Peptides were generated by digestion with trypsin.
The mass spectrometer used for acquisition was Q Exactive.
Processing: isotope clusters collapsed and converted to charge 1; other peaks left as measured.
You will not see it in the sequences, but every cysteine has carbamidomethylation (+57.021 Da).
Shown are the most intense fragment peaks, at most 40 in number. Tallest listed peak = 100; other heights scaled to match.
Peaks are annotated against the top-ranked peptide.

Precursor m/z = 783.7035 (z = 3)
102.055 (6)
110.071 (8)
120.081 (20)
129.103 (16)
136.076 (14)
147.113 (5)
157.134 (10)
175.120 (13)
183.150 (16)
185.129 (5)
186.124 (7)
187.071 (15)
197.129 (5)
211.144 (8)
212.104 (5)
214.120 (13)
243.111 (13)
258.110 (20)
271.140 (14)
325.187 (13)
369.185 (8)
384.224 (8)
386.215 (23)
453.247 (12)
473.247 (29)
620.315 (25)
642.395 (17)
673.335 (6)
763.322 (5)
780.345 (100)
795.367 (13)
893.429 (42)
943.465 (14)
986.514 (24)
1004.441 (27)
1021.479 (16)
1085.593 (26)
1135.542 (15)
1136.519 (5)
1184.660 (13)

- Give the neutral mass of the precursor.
  In daltons, 2348.089, from (m/z − 1.00728) × 3.

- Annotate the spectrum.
  m/z 102.055: immonium E
m/z 120.081: immonium F
m/z 157.134: AL-28 internal
m/z 175.120: y1
m/z 183.150: PI-28 internal
m/z 185.129: AL internal
m/z 187.071: b2
m/z 211.144: PI internal
m/z 212.104: PN internal
m/z 243.111: NQ internal
m/z 258.110: b3
m/z 271.140: AAGA internal
m/z 325.187: PIN internal
m/z 369.185: y3-17
m/z 386.215: y3
m/z 453.247: PINQ internal
m/z 473.247: y4
m/z 620.315: y5
m/z 673.335: y11^2
m/z 763.322: y6-17
m/z 780.345: y6
m/z 893.429: y7
m/z 1004.441: b11
m/z 1021.479: y8
m/z 1135.542: y9

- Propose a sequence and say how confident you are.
  GEALSEM[+15.9949]AAGAPINQICFSPNR
P(correct): 0.99

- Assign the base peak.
  m/z 780.345, ion y6, the last 6 residues (CFSPNR), charge 1+.

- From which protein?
  Small ribosomal subunit protein RACK1 (P69103), residues 228 to 249.